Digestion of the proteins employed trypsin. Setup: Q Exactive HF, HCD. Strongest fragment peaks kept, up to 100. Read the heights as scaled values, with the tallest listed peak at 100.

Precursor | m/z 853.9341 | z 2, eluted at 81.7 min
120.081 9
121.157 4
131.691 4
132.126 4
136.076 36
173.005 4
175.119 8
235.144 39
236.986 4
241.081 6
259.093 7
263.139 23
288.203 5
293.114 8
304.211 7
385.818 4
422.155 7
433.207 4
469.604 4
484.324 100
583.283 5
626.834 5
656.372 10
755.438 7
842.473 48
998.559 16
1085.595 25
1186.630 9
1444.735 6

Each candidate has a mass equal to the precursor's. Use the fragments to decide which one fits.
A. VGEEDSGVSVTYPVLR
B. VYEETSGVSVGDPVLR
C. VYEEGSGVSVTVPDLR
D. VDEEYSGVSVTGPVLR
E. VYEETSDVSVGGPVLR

Select B (VYEETSGVSVGDPVLR). The b and y ions that match come to 3 for A, 10 for B, 5 for C, 3 for D and 8 for E.

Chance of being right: 99%
Annotated peaks: [(136.08, "imm(Y)"), (175.12, "y1"), (235.14, "a2"), (241.08, "internal EE-H2O"), (259.09, "internal EE"), (263.14, "b2"), (288.20, "y2"), (293.11, "internal YE"), (422.16, "internal YEE"), (484.32, "y4"), (656.37, "y6"), (755.44, "y7"), (842.47, "y8"), (998.56, "y10"), (1085.60, "y11"), (1444.74, "y14")]